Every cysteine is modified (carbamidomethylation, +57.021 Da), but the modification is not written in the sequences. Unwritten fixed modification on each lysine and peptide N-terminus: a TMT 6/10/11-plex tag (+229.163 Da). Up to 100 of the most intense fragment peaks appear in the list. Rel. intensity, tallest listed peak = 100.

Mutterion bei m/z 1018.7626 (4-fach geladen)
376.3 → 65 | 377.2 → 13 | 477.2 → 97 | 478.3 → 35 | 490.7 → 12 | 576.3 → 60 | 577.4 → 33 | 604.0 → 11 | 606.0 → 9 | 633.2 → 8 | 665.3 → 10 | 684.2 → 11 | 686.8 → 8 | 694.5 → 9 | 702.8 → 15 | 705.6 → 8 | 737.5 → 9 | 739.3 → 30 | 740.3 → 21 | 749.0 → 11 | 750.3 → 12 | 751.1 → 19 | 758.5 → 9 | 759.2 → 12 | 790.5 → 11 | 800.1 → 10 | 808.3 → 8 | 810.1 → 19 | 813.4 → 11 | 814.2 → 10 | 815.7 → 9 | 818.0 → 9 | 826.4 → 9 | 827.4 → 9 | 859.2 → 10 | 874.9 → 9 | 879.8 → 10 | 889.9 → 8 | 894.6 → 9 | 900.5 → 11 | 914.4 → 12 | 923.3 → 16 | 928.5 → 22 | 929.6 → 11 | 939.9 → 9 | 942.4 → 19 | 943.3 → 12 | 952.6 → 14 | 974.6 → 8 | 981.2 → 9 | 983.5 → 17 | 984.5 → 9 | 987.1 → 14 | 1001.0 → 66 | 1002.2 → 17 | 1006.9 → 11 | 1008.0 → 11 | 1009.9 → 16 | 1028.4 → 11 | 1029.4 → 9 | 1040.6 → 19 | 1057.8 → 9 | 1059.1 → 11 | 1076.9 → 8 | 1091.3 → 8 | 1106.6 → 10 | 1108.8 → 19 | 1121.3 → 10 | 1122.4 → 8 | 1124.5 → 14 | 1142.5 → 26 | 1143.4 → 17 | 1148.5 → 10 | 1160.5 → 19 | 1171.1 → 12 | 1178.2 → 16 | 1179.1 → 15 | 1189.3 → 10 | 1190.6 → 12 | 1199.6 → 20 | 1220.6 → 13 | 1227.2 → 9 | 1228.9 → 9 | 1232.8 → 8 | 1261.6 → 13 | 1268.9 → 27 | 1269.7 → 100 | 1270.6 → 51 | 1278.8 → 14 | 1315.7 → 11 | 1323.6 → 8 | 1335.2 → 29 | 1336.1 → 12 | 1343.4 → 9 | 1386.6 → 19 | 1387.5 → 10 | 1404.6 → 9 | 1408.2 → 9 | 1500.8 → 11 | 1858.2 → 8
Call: IIDLEEAEDEIEDIQQEITVLSQCDSSYVTK with an M+1 precursor
Probability: 0.25
Other contenders: IIDLEEAEDEIEDIQQEITVLSQ(deam)CDSSYVTK 0.20; IIDLEEAEDEIEDIQ(deam)QEITVLSQCDSSYVTK 0.10; IIDLEEAEDEIEDIQQ(deam)EITVLSQCDSSYVTK 0.10
Precursor neutral mass: 4071.021 Da (M+1 peak)
Fragment matches (first sequence):
376.3 y1
477.2 y2
576.3 y3
739.3 y4
826.4 y5
1028.4 y7
1343.4 y21++
813.4 b5
942.4 b6
1142.5 b8
1386.6 b10
1178.2 b18++
1124.5 b8-H2O
808.3 y12++ or y5-H2O
377.2 y1 iso1
478.3 y2 iso1
943.3 b6 iso1
1143.4 b8 iso1
1387.5 b10 iso1

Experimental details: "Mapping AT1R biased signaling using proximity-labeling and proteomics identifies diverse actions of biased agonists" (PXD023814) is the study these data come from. The material is from Homo sapiens. The sample: material: cells (streptavidin-enriched proximity-labeled proteins); genotype: doxycycline-inducible AT1R-APEX overexpression; extract: biotin-streptavidin enrichment; method: TMT multiplexed labeling, Orbitrap. Peptides were produced with trypsin as the protease. Fragmentation method: CID. Low-resolution MS/MS; allow 0.5 m/z on fragment masses.